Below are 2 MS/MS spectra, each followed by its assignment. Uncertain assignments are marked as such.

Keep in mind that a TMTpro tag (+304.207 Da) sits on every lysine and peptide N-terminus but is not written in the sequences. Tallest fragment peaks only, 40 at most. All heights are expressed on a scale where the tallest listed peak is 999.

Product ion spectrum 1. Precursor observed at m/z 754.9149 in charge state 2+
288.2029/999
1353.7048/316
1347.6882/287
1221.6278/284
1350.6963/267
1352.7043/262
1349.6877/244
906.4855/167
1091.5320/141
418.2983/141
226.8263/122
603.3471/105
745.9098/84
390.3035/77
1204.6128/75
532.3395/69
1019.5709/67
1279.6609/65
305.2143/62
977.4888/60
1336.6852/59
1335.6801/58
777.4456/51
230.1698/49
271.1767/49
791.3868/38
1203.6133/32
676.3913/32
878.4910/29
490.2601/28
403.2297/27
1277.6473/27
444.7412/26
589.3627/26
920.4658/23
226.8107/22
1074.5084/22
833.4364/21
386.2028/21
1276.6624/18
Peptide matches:
1. LNGSTEISDLR - 50%
2. INGSTEISDLR - 50%
The I/L forms fit the peaks equally well.
Identified fragments, taking the likeliest candidate: 271.1767 = y2-NH3 | 288.2029 = y2 | 305.2143 = tag ion | 386.2028 = y3-NH3 | 390.3035 = a1 | 403.2297 = y3 | 418.2983 = b1 | 490.2601 = y4 | 532.3395 = b2 | 589.3627 = b3 | 603.3471 = y5 | 676.3913 = b4 | 745.9098 = precursor-H2O^2+ | 777.4456 = b5 | 833.4364 = y7 | 878.4910 = a6 | 906.4855 = b6 | 920.4658 = y8 | 977.4888 = y9 | 1019.5709 = b7 | 1074.5084 = y10-NH3 | 1091.5320 = y10 | 1203.6133 = b9-H2O | 1221.6278 = b9

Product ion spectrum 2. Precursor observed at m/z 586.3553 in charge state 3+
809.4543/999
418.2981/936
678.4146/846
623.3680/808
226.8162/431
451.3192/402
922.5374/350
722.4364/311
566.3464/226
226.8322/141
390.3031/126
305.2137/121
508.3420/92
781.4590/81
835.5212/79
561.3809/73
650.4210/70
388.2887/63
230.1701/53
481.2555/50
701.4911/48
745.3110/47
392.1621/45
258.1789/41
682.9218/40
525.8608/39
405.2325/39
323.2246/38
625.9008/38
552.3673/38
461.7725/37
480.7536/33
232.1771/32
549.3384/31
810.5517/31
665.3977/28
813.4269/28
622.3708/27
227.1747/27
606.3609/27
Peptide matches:
1. IPYMIIVGDK - 99%
Formula: C70[13C]14H139N13[15N]4O20S
Precursor mass error: -0.8 ppm
Bonds covered: 8 of 9
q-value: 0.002
From protein: Threonine--tRNA ligase (thrS, Q6MML0)
Species: Bdellovibrio bacteriovorus
Identified fragments: 227.1747 = II internal | 305.2137 = tag ion | 390.3031 = a1 | 392.1621 = PYM internal | 418.2981 = b1 | 451.3192 = y1 | 566.3464 = y2 | 623.3680 = y3 | 650.4210 = a3 | 678.4146 = b3 | 722.4364 = y4 | 781.4590 = a4 | 809.4543 = b4 | 835.5212 = y5 | 922.5374 = b5

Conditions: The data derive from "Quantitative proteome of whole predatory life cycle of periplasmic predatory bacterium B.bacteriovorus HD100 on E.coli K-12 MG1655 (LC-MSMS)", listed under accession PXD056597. The sample derives from Bdellovibrio bacteriovorus HD100. Conditions of this sample: strain: HD100 and K-12 MG1655; material: cell pellet; genotype: wild type; medium: Ca/HEPES buffer. Protein cleavage by trypsin. Instrument used: Orbitrap Fusion Lumos.